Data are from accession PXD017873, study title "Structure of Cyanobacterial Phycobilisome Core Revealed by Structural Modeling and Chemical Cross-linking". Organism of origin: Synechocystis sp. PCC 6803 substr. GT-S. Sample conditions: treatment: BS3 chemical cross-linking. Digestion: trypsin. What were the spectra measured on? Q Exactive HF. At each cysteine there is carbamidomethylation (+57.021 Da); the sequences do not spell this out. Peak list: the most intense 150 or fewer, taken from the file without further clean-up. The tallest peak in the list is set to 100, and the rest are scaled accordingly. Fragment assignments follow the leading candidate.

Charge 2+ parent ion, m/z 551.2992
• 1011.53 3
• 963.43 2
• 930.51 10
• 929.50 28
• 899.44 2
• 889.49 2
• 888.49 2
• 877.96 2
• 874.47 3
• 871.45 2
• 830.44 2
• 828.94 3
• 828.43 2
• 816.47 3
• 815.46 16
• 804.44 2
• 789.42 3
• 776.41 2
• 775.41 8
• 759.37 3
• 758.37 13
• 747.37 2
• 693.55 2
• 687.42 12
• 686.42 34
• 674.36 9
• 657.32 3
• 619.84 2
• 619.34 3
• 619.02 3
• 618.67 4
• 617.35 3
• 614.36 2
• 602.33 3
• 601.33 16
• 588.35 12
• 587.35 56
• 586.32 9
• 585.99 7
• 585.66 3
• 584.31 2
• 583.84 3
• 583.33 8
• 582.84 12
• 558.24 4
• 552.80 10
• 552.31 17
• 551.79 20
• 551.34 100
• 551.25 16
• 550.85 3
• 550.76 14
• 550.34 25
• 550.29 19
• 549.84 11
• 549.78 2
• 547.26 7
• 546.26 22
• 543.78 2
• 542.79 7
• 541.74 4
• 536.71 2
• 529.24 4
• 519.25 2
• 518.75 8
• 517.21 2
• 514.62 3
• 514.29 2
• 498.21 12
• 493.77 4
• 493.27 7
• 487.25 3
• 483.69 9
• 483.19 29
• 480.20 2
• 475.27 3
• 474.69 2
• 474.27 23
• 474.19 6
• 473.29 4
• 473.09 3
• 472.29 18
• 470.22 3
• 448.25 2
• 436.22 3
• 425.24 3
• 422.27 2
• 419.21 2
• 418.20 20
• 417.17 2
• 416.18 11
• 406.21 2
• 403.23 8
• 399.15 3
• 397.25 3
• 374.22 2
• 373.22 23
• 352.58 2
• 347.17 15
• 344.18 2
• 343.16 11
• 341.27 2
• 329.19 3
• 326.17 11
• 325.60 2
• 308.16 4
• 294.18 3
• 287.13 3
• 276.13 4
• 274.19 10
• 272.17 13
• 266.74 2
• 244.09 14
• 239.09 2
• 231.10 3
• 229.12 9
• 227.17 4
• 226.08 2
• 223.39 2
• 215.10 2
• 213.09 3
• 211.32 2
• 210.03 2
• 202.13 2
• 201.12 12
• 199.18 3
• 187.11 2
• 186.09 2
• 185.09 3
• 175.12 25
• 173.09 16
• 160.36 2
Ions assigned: 173.09 -> b2; 175.12 -> y1; 274.19 -> y2; 287.13 -> b3; 294.18 -> y5(2+); 343.16 -> NEV internal; 399.15 -> b4-NH3; 403.23 -> y3; 416.18 -> b4; 474.27 -> y4; 475.27 -> y4+i; 587.35 -> y5; 588.35 -> y5+i; 686.42 -> y6; 687.42 -> y6+i; 815.46 -> y7; 816.47 -> y7+i; 929.50 -> y8; 930.51 -> y8+i
Top candidate: TANEVLAEVR
Confidence in the match: near certain, 99%
Modifications: none
Calculated mass: 1100.5826 Da
Precursor mass error: +1.1 ppm
Intensity explained: 27%
Cleavages seen: 8 of 9
Species: Synechocystis sp.
Precursor neutral mass: 1100.584 Da
Order taken from the database: T1-A2